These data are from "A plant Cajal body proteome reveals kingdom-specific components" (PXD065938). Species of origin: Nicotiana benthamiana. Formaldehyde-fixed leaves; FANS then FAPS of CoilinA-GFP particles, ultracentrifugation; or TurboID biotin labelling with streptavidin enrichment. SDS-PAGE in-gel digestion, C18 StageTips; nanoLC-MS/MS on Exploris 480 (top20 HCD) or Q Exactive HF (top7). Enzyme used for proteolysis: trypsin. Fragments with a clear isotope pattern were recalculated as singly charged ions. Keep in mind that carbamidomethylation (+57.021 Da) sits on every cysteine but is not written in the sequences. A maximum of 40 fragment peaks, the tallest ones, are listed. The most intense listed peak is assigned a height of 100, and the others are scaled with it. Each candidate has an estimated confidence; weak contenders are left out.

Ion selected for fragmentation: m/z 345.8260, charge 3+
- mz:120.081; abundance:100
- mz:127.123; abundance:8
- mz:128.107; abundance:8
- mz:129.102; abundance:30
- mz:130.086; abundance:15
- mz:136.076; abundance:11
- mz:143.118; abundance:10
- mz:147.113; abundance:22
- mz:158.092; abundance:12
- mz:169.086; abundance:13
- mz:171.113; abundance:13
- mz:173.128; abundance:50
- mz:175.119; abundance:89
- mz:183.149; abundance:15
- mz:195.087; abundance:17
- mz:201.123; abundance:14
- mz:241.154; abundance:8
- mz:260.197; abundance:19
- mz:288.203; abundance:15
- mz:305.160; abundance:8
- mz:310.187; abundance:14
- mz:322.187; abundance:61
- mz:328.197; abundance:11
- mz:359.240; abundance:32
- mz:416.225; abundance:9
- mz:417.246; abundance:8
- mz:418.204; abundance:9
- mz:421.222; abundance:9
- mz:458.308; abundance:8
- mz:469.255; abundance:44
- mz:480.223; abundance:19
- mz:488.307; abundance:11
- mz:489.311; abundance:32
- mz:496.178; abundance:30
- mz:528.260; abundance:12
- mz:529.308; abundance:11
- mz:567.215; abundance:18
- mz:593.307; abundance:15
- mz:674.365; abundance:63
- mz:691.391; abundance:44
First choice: GHADDAFFR
Assignment confidence: very strong, 99%
Chemical formula: C46H62N14O14
Mass error: -0.8 ppm
Stretches of unproven order: G1-H2, A3-D5
What each peak is:
120.081 immonium F
158.092 y1-NH3
175.119 y1
195.087 b2
305.160 y2-NH3
322.187 y2
469.255 y3
496.178 b5
567.215 b6